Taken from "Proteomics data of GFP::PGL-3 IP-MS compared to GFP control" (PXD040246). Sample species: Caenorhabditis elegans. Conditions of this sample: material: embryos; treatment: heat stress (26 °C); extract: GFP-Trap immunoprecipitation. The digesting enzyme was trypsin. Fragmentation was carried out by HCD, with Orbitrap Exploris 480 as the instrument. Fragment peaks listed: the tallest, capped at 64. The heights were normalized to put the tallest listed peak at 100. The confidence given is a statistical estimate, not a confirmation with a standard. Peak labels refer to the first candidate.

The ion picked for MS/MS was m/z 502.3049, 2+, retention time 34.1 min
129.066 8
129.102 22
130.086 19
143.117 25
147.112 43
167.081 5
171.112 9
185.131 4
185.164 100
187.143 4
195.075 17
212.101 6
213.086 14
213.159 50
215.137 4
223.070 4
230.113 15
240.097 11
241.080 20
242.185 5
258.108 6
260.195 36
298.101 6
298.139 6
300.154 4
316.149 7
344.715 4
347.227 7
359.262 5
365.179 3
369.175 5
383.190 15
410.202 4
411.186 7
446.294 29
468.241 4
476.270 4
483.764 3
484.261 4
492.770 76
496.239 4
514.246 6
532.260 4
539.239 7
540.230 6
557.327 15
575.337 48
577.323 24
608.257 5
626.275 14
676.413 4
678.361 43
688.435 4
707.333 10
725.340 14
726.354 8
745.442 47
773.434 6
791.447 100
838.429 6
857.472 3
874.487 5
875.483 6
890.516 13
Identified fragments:
a2: 185.164
y7: 791.447
b2: 213.159
y6: 678.361
y1: 147.112
y2: 260.195
y1-H2O: 129.102
y1-NH3: 130.086
y8: 890.516
y3: 347.227
y7-H2O: 773.434
y2-H2O: 242.185
internal IT-CO: 187.143
internal IT: 215.137
y4: 476.270
Candidates: {"LVITTESLK": "99%"}
Elemental formula: C45H82N10O15 | Mass error: -0.9 ppm | Cleavages seen: 7 of 8 | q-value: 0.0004 | Order not fixed by the main ion series: none